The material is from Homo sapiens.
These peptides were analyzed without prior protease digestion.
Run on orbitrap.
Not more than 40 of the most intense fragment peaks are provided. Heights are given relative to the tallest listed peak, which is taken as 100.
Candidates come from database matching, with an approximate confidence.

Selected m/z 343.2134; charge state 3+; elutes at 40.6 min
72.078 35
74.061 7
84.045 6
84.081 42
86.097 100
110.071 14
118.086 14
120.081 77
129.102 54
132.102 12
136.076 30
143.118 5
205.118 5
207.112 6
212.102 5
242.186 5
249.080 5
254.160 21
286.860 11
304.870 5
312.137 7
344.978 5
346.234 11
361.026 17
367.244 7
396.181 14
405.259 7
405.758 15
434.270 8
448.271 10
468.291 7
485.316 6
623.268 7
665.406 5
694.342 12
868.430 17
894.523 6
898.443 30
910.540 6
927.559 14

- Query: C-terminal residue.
  It is valine (V).

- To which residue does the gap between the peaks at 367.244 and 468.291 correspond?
  The gap is 101.047, which matches threonine (T), residue mass 101.048.

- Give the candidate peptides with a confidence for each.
  RPLTKINSV (prob. 99%)

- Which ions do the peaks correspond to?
  118.086 → y_1
205.118 → y_2
254.160 → b_2
367.244 → b_3
468.291 → b_4
910.540 → b_8
346.234 → b_6-H2O(2+)
74.061 → imm T
84.081 → imm K-NH3
86.097 → imm L/I